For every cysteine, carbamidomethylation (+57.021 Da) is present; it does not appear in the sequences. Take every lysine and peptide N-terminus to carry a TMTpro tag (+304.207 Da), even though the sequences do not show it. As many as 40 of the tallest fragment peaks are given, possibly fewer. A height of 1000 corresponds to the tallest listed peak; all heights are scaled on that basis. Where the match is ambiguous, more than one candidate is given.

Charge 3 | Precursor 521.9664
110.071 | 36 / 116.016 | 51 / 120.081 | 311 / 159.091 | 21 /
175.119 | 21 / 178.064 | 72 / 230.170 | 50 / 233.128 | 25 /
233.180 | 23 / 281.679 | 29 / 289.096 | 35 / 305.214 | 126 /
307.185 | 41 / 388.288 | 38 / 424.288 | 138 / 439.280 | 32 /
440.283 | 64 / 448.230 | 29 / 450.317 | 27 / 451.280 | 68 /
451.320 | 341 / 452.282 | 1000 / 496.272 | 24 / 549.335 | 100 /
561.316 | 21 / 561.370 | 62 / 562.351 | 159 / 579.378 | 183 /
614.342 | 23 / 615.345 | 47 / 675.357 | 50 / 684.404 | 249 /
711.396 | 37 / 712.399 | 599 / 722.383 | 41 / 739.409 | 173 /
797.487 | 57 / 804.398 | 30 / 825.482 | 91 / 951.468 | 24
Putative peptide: FPYLCQK
Certainty: very strong
Mods: only the fixed ones | Elemental formula: C61[13C]14H116N12[15N]4O17S | Precursor mass error: -0.2 ppm | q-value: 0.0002 | Neutral mass: 1562.877 Da
Ions assigned:
y1 +K: 451.320
y2 +Q: 579.378
y3 +C: 739.409
b1 +F: 452.282
b2 +P: 549.335
b3 +Y: 712.399
b4 +L: 825.482
y2-H2O: 561.370
y2-NH3: 562.351
y2-NH3^2: 281.679
y3-NH3: 722.383
a1: 424.288
a3: 684.404
a4: 797.487
internal-CQ: 289.096
imm F: 120.081
tag ion: 305.214
Likely co-fragmented peptide: FYFENLWSR, 3+, precursor 522.61. Ions: y1 175.119, y3 448.230, y4 561.316, b2 615.345, y5 675.357, y6 804.398, y7 951.468

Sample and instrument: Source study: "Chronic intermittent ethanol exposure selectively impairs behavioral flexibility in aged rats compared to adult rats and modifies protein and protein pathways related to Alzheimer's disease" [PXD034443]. Species: Rattus norvegicus. The sample: material: hippocampus; time: young adult (8 weeks old at start); tmt mix: ethanol gavage and water gavage rats; fraction: 21. Protease for the digest: trypsin. MS instrument: Q Exactive HF.